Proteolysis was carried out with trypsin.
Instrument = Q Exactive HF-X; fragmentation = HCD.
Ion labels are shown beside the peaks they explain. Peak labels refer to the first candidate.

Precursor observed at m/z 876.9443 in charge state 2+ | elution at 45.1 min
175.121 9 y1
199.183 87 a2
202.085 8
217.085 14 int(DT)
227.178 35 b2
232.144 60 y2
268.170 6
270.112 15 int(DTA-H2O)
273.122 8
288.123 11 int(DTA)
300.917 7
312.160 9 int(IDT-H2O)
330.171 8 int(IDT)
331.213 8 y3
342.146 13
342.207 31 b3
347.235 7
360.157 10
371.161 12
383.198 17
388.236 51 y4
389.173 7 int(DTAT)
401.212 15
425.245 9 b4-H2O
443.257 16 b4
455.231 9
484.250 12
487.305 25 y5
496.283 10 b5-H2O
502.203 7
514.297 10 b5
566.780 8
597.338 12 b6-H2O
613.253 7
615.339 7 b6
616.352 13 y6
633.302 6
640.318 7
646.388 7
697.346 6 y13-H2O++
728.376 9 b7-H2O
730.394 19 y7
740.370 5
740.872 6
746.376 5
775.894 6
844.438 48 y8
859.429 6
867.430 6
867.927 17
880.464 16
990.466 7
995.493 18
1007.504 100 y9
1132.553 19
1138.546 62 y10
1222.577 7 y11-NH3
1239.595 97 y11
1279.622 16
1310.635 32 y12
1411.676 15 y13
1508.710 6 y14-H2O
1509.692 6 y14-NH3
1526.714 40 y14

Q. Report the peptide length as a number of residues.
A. The peptide is 16 residues long.

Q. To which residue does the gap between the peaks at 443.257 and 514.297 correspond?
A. A difference of 71.040 is observed; it matches alanine (A), residue mass 71.037.

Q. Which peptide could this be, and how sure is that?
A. LIDTATMYNNEVGVGR (prob. 99%)
Probably co-isolated: NSASIFHDGGVLEYSR [z=2] - 202.085 b2 | 273.122 b3 | 360.157 b4 | 880.464 y8 | 995.493 y9 | 1132.553 y10 | 1279.622 y11